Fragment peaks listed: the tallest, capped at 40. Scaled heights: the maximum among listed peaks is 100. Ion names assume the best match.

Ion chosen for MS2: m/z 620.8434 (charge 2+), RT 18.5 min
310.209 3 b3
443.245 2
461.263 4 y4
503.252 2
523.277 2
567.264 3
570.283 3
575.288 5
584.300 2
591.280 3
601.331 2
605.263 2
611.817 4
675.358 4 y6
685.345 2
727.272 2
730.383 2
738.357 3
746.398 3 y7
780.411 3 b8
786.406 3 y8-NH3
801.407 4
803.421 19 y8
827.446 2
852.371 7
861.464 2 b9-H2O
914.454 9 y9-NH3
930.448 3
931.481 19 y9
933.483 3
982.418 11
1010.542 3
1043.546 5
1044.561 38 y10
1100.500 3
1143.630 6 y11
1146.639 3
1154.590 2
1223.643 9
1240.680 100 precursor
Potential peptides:
1) PVIQGAVDVNTK [near certain]
Elemental formula: C54H93N15O18
Monoisotopic mass: 1239.6823 Da
Explained intensity: 70%
Bonds covered: 7 of 11
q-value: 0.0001
From protein: FAD/NAD(P)-binding domain-containing protein (PDIGIT_LOCUS13731, A0A9W4XWA4)
Protein positions: 413-424
Protein's organism: Periconia digitata
Order not fixed by the main ion series: V7-D8, V9-K12

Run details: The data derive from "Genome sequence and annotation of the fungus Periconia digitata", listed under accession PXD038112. Sample source (organism): Periconia digitata. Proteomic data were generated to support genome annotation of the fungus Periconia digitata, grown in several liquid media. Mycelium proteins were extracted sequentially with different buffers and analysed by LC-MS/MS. Sample details: strain: Y3 (CNCM I-4278); material: mycelium. enzyme=trypsin. Instrument = timsTOF Pro.